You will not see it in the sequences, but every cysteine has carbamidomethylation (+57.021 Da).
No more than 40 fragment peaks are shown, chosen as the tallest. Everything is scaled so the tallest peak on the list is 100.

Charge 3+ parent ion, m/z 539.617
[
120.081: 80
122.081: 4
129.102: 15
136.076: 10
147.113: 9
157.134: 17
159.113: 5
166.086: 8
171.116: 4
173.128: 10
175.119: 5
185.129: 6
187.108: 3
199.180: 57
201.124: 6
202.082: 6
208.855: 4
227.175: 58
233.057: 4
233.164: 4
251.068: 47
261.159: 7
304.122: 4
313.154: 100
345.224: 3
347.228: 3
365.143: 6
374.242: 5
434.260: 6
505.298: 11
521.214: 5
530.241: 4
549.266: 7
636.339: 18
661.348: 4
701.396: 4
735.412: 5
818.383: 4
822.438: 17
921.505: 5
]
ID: AISNYFVSVMASSLK
Chance of being right: 99%
Molecular formula: C73H117N17O22S
Calculated monoisotopic mass: 1615.8280 Da
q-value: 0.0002
Labelled peaks: y(1) (147.113); y(3) (347.228); y(4) (434.260); y(5) (505.298); y(6) (636.339); y(7) (735.412); y(8) (822.438); y(9) (921.505); b(2) (185.129); b(5) (549.266); y(1)-H2O (129.102); a(2) (157.134); internal-SNY (365.143); immonium F (120.081); immonium Y (136.076)

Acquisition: Organism(s): Pocillopora acuta. The enzyme used for digestion was trypsin. Spectra were acquired by HCD fragmentation; the instrument was Q Exactive HF.